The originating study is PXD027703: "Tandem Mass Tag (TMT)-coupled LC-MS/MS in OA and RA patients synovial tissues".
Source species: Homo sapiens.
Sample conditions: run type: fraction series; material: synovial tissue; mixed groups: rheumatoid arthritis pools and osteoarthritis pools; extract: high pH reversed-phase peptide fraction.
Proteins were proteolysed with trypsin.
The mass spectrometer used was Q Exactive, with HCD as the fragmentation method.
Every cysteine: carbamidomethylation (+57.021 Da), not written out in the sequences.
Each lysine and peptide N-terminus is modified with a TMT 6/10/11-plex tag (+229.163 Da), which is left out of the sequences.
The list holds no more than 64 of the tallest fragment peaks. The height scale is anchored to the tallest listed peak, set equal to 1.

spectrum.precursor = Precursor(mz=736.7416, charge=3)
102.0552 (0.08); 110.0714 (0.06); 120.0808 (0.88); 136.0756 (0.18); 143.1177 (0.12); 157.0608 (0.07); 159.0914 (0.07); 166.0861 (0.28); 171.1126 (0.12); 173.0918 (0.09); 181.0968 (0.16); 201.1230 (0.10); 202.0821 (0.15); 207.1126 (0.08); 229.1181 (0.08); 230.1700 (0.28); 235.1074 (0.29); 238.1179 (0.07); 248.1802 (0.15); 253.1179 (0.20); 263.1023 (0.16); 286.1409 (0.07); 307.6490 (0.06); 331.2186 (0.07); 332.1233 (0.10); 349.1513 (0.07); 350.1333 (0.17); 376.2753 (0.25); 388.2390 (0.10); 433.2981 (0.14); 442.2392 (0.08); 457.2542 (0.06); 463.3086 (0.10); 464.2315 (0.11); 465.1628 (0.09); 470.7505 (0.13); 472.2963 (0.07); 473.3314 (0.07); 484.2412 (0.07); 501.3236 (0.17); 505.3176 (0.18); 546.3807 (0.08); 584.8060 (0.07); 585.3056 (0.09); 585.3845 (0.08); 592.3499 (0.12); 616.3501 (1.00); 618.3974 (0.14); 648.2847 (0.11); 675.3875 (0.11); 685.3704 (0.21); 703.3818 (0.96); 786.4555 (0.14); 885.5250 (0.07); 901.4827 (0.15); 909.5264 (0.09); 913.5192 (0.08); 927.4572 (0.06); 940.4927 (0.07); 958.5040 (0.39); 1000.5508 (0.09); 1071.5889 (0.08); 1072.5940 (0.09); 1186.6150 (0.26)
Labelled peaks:
ion	m/z
cleaved tag	230.17
b9+	1186.62
y1+	376.28
imm Y	136.08
y2+	505.32
b5+	786.46
y3+	618.40
y5+	909.53
b7+	1000.55
b3+	585.38
imm E	102.06
b2+	472.30
b6+	885.53
a1+	331.22
Candidate sequences:
  ELLSNVDEGIYQLEK - 99%
Modified residues: only the fixed ones; Chemical formula: C93[13C]8H164N20[15N]2O32; Monoisotopic mass: 2207.2091 Da; Intensity explained: 19%; Source protein: Rho guanine nucleotide exchange factor 2 (ARHGEF2, Q92974); Observed mass: 2207.203 Da